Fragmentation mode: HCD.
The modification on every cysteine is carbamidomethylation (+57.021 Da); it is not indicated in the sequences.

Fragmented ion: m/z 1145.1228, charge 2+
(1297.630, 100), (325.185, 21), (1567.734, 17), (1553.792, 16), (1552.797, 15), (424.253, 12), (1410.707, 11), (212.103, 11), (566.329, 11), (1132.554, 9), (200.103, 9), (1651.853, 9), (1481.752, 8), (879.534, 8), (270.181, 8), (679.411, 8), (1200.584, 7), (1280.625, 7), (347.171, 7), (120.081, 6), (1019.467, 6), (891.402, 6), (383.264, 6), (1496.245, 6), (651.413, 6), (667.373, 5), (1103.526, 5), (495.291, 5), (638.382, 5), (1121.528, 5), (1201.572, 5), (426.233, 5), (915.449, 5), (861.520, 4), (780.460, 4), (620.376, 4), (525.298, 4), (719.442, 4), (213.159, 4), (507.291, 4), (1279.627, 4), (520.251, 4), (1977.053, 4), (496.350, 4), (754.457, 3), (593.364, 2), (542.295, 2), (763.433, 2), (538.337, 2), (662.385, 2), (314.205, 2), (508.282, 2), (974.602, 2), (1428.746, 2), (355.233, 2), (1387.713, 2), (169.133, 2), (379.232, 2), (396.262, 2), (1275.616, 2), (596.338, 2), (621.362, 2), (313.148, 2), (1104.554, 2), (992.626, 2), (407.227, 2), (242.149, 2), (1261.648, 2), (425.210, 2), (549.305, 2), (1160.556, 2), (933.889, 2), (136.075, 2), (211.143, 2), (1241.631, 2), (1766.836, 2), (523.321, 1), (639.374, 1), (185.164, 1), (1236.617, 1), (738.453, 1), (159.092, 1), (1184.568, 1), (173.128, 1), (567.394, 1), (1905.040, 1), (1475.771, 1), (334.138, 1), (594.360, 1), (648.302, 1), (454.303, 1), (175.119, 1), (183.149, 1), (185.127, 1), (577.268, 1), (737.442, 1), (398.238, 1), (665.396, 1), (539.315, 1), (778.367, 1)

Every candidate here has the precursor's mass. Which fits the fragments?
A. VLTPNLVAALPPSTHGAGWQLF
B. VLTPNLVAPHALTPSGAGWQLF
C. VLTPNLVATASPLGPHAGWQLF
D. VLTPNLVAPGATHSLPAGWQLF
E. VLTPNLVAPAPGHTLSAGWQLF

A. Series b and y, matched ions: 16 for A, 9 for B, 9 for C, 9 for D and 9 for E.

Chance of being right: 99%
Labelled peaks: y12 = 1297.630 | int(PNL) = 325.185 | y15 13C = 1553.792 | y15 = 1552.797 | int(PNLV) = 424.253 | y13 = 1410.707 | int(PN) = 212.103 | int(PNLVAA) = 566.329 | y16 = 1651.853 | y14 = 1481.752 | b9 = 879.534 | y11 = 1200.584 | y12-17 = 1280.625 | Imm-F = 120.081 | y10 = 1103.526 | int(PNLVA) = 495.291 | b6 = 638.382 | int(LTPN) = 426.233 | y8 = 915.449 | b9-18 = 861.520 | b6-18 = 620.376 | b5 = 525.298 | b7-18 = 719.442 | b2 = 213.159 | b5-18 = 507.291 | y12-18 = 1279.627 | int(PPSTH) = 520.251 | b3 = 314.205 | b5-17 = 508.282 | b10-18 = 974.602 | int(LVAA) = 355.233 | int(ALPP) = 379.232 | b6-17 = 621.362 | int(TPN) = 313.148 | b10 = 992.626 | y3 = 407.227 | int(QL) = 242.149 | int(LP) = 211.143 | a2 = 185.164 | Imm-W = 159.092 | int(LP-28) = 183.149 | int(AL) = 185.127 | int(PPSTHG) = 577.268 | b7 = 737.442 | int(NLVA) = 398.238